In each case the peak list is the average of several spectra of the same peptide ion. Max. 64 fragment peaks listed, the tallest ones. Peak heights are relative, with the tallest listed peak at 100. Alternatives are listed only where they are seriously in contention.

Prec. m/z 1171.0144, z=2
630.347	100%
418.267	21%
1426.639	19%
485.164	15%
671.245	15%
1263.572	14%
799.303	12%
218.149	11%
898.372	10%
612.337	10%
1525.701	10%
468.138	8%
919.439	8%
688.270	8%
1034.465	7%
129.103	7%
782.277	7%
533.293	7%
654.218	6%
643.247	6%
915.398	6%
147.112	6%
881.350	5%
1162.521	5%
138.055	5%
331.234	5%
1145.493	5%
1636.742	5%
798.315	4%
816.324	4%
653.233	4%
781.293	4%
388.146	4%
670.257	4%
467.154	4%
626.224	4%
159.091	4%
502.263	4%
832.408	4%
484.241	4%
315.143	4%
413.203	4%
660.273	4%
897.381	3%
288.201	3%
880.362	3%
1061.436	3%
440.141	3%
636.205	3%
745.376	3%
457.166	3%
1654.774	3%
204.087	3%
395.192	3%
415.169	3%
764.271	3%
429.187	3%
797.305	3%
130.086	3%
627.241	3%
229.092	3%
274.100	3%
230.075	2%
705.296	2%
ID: TGDNNWQVYTQDSSDPN[Deamidated]SIAK - 99%
Modifications: deamidation on N17
Formula: C98H145N27O40
Share of listed intensity explained: 80%
Bonds covered: 17 of 20
Residues the ladder does not order: T1-D3, N5-W6
Interpreted peaks:
m/z 129.103: y1-H2O
m/z 130.086: y1-NH3
m/z 147.112: y1
m/z 159.091: imm. W
m/z 218.149: y2
m/z 229.092: int. NN
m/z 230.075: int. DN
m/z 274.100: b3
m/z 315.143: int. WQ
m/z 331.234: y3
m/z 388.146: b4
m/z 413.203: int. PN[Deamidated]SI
m/z 415.169: int. NNW
m/z 418.267: y4
m/z 429.187: int. NWQ
m/z 484.241: int. PN[Deamidated]SIA
m/z 485.164: b5-NH3
m/z 533.293: y5
m/z 612.337: y6-H2O
m/z 630.347: y6
m/z 660.273: a6
m/z 670.257: b6-H2O
m/z 671.245: b6-NH3
m/z 688.270: b6
m/z 745.376: y7
m/z 798.315: b7-H2O
m/z 799.303: b7-NH3
m/z 816.324: b7
m/z 832.408: y8
m/z 897.381: b8-H2O
m/z 898.372: b8-NH3
m/z 915.398: b8
m/z 919.439: y9
m/z 1034.465: y10
m/z 1061.436: b9-NH3
m/z 1145.493: y11-NH3
m/z 1162.521: y11
m/z 1263.572: y12
m/z 1426.639: y13
m/z 1525.701: y14
m/z 1636.742: y15-NH3

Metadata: organism=Escherichia coli. Tandem mass spectra were obtained by HCD.